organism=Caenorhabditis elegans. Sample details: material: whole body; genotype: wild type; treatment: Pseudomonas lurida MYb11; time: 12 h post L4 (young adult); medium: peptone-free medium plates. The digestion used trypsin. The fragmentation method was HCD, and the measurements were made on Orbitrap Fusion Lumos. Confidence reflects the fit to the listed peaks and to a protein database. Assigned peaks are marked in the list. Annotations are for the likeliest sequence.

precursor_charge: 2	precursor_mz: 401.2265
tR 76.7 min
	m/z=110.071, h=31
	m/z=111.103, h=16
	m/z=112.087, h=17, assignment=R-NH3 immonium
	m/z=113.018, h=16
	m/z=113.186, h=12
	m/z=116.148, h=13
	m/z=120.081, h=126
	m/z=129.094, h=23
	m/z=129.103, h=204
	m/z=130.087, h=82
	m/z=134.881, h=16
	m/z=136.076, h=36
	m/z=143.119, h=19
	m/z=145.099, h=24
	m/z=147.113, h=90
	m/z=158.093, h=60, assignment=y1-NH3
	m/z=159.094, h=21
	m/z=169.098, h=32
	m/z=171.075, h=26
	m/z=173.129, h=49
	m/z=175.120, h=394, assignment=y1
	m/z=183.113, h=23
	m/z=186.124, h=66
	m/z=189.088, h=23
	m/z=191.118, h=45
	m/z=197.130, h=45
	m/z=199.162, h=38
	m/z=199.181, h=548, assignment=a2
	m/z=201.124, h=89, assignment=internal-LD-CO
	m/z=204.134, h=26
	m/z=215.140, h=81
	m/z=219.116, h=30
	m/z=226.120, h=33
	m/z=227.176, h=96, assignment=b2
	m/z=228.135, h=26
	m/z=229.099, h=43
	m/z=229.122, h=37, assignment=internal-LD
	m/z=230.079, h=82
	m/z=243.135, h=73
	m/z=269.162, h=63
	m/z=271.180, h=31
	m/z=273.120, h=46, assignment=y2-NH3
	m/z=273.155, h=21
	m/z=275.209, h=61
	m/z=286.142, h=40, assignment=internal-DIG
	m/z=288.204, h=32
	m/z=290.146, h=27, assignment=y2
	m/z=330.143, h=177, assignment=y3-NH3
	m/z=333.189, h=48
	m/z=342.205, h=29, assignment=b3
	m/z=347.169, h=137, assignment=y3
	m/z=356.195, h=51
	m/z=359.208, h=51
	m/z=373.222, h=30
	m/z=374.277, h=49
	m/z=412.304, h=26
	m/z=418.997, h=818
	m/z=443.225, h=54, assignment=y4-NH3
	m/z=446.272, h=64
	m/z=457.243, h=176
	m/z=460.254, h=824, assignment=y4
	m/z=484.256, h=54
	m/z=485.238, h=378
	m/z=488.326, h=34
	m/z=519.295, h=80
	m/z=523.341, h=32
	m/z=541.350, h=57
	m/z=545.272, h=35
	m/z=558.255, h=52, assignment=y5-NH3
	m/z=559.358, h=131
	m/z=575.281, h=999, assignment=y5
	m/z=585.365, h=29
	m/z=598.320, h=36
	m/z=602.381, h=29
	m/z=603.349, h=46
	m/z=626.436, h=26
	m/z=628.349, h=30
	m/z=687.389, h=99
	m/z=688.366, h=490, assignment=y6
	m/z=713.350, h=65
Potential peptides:
* ILDIGDR - 99%
Mods: none
Calculated monoisotopic mass: 800.4392 Da
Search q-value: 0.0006
Protein: Proteasome subunit pbs-5 (pbs-5, Q9XUV0)
Neutral mass: 800.438 Da
Order not fixed by the main ion series: none